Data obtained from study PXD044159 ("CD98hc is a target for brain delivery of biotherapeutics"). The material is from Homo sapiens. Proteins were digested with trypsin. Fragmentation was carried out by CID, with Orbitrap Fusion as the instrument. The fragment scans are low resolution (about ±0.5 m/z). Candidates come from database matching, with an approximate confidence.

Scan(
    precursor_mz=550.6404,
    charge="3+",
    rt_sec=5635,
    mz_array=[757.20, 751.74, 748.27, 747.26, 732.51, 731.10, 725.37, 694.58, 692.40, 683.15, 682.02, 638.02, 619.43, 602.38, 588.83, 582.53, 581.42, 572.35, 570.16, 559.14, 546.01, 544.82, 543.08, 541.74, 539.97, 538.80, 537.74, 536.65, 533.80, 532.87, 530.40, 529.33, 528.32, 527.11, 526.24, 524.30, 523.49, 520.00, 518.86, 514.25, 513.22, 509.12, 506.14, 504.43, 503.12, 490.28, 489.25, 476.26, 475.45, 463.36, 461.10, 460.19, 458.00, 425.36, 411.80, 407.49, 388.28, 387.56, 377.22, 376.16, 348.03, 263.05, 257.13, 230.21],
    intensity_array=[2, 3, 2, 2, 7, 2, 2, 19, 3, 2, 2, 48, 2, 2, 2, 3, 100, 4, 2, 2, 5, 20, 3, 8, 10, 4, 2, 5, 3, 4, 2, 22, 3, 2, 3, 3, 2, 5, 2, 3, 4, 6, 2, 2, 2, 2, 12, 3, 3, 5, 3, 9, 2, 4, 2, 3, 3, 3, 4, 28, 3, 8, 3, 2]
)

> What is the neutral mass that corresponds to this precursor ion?
It is 1648.899 Da, since (m/z − 1.00728) × 3 gives that value.

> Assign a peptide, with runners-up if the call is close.
#1 M(ox)DLLPLHMGLHK(tmt) [firm]

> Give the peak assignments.
y7 2+ (532.87); y8 2+ (581.42); y10 2+ (694.58); b2 (263.05); b4 (489.25); b3 or y1 (376.16); y9 2+ or b11 2+ (638.02); p-H2O 3+ (544.82); b4 13C (490.28)